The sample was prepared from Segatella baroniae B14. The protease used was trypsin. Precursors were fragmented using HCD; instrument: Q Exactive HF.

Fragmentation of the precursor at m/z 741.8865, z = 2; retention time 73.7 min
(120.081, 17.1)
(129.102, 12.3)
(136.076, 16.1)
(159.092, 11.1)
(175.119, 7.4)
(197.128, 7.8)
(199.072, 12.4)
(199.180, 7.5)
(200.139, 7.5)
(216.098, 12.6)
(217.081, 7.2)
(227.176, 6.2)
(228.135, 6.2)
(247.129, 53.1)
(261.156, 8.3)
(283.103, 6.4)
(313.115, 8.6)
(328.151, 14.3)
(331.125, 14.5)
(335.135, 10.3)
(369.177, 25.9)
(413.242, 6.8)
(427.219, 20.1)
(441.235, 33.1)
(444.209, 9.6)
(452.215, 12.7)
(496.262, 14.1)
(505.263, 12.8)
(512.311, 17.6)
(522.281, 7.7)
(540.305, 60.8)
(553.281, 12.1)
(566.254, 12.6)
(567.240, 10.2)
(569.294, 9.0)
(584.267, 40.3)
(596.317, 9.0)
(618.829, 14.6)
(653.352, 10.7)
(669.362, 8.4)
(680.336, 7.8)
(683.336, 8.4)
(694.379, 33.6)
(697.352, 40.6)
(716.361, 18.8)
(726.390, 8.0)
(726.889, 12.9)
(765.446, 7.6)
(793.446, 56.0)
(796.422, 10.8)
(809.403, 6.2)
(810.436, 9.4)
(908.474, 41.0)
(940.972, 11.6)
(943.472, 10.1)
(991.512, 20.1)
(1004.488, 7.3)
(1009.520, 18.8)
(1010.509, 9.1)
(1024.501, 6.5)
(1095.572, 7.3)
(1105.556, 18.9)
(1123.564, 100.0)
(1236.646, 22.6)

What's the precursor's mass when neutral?
1481.758 Da, obtained as 2 × (m/z − 1.00728).

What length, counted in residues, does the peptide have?
Its length is 14 residues.

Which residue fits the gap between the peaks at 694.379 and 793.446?
A residue mass of 99.068, that of valine (V), matches the observed gap of 99.067.

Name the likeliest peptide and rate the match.
  VPTELPGVDTNILD: 0.95

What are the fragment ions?
1123.564 b(11) | 540.305 b(5) | 793.446 b(8) | 247.129 y(2) | 908.474 b(9) | 584.267 int. PGVDTN | 694.379 b(7) | 441.235 int. PTEL | 369.177 int. PGVD | 1236.646 b(12) | 991.512 b(10)-H2O | 427.219 b(4) | 1105.556 b(11)-H2O | 1009.520 b(10) | 512.311 a(5) | 331.125 int. DTN | 328.151 int. PTE | 216.098 int. TN | 199.072 int. DT-H2O | 943.472 y(9) | 444.209 int. DTNI | 313.115 int. DTN-H2O | 197.128 b(2) | 765.446 a(8) | 200.139 int. NI-CO | 199.180 int. IL-CO | 1095.572 a(11) | 217.081 int. DT | 227.176 int. IL | 228.135 int. NI

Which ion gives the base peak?
m/z 1123.564 represents b(11), namely the first 11 residues (VPTELPGVDTN), charge 1+.